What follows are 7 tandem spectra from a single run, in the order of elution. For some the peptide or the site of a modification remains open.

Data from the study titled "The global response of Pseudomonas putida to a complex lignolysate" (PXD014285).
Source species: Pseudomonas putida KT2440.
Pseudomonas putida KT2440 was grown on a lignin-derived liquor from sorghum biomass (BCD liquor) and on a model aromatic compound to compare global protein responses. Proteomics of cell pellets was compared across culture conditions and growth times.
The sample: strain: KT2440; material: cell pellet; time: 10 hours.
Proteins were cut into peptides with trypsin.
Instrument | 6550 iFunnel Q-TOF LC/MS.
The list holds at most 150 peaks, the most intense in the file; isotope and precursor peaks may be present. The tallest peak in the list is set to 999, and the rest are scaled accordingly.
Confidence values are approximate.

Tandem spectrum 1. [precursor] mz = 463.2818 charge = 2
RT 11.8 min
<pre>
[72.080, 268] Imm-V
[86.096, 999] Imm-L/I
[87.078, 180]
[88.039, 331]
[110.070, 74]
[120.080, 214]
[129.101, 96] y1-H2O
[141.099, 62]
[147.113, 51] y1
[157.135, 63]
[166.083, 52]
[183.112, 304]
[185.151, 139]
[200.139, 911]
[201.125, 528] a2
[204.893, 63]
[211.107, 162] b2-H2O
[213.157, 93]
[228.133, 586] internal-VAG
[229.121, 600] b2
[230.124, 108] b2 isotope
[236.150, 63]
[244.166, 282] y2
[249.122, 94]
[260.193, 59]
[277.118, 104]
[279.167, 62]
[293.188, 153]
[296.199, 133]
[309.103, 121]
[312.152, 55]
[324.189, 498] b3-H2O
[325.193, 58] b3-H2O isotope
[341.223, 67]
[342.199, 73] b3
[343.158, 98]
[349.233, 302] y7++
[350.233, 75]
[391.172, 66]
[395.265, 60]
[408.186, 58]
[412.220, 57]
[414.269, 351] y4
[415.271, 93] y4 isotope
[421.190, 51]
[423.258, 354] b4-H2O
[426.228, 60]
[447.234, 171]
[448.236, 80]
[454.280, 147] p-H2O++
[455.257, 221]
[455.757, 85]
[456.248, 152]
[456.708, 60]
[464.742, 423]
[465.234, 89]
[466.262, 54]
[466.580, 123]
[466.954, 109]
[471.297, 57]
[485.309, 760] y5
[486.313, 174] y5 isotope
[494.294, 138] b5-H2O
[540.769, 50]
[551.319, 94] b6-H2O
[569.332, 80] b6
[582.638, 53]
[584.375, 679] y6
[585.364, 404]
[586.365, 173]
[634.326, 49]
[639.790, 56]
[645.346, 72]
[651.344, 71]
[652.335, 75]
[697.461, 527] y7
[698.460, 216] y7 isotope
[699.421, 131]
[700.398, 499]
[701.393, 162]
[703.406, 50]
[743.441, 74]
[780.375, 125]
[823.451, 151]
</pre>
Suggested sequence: EVIVAGLPK
Confidence in the match: strong
Not ruled out: n/a
Protein match: Arginine deiminase (arcA, Q88P52)

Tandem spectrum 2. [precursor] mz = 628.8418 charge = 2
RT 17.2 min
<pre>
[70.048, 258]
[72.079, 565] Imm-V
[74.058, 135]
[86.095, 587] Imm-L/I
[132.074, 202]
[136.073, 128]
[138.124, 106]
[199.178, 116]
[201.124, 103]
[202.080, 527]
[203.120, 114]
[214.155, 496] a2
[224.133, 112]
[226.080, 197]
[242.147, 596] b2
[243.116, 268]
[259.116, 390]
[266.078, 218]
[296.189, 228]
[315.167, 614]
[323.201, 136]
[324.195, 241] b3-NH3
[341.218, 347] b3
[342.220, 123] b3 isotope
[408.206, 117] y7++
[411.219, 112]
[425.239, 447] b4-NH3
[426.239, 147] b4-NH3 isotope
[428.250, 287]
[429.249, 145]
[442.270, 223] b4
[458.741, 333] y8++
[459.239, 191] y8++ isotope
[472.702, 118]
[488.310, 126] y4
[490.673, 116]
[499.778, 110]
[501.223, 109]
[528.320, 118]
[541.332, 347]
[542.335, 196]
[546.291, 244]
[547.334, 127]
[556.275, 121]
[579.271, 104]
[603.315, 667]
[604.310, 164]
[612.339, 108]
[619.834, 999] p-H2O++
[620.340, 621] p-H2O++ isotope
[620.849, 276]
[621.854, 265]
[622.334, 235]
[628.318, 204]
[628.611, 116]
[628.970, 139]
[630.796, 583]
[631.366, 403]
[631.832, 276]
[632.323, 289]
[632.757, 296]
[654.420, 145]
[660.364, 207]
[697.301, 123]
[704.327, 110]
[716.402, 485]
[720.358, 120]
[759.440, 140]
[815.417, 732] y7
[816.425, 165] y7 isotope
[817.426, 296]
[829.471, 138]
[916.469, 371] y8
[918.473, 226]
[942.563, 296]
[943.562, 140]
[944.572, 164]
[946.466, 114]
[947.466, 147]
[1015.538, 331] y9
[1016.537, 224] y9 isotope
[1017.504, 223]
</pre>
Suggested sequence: QLVTPDDDLLK
Confidence in the match: moderate
Not ruled out: n/a

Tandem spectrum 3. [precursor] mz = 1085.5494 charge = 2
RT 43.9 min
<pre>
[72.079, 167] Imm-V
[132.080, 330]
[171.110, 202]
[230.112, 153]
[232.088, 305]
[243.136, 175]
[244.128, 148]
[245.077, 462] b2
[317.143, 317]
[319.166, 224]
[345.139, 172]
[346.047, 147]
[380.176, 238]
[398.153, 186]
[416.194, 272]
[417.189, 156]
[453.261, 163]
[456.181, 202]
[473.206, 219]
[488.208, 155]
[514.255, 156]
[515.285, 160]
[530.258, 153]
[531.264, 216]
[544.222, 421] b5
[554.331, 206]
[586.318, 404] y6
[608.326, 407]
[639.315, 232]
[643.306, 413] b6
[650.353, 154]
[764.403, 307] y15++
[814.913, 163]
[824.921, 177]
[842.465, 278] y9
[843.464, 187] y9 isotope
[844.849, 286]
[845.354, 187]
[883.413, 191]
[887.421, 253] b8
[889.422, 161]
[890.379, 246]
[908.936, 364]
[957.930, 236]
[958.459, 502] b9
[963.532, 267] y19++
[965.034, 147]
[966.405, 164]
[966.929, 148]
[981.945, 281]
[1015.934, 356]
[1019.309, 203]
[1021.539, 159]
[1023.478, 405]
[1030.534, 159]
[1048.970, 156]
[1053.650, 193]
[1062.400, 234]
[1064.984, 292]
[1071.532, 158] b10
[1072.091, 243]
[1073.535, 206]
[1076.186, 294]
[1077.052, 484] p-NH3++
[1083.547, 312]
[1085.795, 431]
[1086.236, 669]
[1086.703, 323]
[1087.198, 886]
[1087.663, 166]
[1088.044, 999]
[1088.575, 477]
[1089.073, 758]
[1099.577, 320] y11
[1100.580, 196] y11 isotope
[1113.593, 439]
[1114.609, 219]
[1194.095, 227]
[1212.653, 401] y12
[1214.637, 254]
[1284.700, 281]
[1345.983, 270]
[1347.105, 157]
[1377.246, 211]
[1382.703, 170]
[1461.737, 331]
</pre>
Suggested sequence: DEIGEVMLAIQEGAKPEAAAK
Confidence in the match: strong
Not ruled out: n/a
Protein match: Choline / betaine / carnitine ABC transporter-substrate binding protein BetX (betX, Q88M34)

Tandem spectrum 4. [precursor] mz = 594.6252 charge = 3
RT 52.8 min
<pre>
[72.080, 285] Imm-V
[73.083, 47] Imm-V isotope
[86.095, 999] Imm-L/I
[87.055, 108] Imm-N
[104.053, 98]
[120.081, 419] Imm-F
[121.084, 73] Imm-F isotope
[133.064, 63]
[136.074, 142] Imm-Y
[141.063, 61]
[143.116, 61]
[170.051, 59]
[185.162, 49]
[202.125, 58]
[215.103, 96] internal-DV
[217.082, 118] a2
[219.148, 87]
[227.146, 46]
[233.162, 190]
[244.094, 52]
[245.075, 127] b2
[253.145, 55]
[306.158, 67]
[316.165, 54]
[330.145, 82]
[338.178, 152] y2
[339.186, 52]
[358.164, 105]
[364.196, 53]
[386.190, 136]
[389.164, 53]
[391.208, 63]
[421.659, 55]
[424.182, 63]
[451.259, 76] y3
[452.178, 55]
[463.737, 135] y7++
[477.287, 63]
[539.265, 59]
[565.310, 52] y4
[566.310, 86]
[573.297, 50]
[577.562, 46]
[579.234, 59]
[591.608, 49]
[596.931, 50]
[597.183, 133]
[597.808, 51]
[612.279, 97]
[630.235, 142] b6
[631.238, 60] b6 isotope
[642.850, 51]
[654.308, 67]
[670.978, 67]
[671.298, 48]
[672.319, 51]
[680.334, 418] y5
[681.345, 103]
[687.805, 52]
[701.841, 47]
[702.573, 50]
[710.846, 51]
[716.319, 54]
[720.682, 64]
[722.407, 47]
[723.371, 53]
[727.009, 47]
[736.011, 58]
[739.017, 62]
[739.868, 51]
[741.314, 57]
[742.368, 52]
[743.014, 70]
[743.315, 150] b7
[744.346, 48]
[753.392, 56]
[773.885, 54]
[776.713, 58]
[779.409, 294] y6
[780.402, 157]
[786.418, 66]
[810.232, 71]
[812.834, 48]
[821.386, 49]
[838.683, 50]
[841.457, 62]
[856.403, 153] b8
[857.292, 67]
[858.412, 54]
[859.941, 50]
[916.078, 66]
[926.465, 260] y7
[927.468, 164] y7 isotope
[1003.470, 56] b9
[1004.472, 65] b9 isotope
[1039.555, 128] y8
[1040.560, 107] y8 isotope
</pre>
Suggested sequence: DEGNDVLLFVDNIYR
Confidence in the match: very strong
Not ruled out: n/a
Protein match: ATP synthase subunit beta (atpD, Q88BX4)

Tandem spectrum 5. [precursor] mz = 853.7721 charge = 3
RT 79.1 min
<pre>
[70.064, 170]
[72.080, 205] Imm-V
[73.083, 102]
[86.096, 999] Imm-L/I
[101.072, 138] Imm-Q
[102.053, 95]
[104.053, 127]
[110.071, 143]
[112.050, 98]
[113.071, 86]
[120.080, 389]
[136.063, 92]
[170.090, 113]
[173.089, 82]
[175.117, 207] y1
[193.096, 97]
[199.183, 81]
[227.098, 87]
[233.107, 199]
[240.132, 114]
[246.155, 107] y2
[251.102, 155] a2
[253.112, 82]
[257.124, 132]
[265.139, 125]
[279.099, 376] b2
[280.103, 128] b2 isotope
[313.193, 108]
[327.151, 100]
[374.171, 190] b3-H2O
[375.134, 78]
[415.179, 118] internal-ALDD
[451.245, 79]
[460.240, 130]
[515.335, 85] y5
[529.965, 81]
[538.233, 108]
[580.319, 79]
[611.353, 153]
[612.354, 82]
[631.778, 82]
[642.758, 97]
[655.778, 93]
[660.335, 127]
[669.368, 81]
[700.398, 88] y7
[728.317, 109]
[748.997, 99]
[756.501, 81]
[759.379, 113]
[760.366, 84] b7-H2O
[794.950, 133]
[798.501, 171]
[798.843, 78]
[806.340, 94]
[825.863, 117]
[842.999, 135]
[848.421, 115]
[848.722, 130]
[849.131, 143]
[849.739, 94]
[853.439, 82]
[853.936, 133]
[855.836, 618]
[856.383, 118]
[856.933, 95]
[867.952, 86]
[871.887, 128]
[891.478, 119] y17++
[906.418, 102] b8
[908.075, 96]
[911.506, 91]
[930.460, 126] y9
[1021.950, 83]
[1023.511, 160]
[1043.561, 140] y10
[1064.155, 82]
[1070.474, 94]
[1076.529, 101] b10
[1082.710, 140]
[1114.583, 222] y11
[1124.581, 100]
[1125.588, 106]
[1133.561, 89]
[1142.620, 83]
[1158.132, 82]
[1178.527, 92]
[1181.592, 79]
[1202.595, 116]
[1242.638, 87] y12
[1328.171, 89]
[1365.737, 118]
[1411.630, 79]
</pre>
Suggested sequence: DYLGSLEQGLIQQALDDANGIVAR
Confidence in the match: very strong
Not ruled out: n/a
Protein match: Transcriptional regulator FleQ (fleQ, Q88ET0)

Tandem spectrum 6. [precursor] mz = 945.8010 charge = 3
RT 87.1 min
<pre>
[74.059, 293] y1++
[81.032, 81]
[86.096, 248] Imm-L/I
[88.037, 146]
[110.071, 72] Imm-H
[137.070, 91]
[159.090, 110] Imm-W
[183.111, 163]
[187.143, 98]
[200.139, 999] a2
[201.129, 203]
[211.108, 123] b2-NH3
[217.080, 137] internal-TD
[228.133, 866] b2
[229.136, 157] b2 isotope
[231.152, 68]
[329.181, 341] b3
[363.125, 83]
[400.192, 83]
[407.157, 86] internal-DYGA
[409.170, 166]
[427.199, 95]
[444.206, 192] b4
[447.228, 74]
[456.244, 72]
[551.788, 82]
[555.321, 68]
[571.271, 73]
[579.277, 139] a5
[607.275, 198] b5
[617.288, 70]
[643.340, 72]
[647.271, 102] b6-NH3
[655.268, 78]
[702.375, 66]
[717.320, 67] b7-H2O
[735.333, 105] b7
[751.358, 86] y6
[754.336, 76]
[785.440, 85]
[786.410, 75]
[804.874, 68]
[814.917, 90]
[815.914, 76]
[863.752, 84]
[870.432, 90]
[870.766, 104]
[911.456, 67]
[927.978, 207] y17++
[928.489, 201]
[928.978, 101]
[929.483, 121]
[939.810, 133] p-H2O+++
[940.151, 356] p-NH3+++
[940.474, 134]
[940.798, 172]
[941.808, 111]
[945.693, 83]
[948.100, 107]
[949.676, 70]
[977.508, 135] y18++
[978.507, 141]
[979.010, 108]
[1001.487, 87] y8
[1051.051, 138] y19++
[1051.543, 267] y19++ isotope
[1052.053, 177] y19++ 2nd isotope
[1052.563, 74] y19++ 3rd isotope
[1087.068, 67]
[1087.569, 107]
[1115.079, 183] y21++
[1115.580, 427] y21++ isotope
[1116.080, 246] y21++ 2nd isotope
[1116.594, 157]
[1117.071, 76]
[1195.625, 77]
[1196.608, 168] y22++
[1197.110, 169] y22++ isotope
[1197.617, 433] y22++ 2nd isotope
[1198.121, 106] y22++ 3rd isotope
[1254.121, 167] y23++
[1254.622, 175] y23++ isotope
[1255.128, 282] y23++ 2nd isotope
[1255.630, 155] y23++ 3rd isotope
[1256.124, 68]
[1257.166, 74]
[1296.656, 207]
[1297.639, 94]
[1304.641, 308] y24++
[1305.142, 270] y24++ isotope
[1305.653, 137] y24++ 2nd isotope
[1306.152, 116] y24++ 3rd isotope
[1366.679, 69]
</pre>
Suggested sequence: NLTDYGAFVDLGGIDGLLHITDMAWK
Confidence in the match: strong
Not ruled out: n/a
Protein match: 30S ribosomal protein S1 (rpsA, Q88M03)

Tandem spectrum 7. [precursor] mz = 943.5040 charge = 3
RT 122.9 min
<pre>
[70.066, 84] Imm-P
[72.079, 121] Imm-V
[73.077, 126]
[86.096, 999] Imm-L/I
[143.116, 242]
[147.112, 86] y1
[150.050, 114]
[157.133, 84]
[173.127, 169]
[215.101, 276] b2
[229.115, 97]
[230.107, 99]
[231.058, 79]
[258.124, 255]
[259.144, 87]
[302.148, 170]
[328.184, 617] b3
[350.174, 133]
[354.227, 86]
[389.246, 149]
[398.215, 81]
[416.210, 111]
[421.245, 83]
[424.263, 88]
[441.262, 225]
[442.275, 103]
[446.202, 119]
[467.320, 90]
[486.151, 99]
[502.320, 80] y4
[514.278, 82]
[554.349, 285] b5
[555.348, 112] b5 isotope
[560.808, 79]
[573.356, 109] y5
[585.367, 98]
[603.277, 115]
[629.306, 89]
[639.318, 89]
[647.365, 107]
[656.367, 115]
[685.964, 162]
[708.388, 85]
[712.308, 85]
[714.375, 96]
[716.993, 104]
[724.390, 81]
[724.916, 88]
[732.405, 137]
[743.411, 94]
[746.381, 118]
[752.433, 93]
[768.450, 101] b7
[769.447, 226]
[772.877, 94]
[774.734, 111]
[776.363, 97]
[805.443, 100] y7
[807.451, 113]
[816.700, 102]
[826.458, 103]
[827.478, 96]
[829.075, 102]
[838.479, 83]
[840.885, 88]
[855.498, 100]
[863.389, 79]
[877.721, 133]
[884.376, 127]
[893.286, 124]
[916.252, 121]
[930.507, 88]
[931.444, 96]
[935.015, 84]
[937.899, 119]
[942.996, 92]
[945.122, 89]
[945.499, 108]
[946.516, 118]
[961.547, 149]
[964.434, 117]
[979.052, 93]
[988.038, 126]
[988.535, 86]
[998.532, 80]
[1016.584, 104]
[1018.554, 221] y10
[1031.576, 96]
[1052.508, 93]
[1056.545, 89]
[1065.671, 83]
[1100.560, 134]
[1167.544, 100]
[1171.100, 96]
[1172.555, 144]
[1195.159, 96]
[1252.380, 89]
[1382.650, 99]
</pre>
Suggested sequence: DVLLLDVSPLTLGIETMGGVMTALIEK
Confidence in the match: strong
Not ruled out: n/a
Protein match: Chaperone protein DnaK (dnaK, Q88DU2)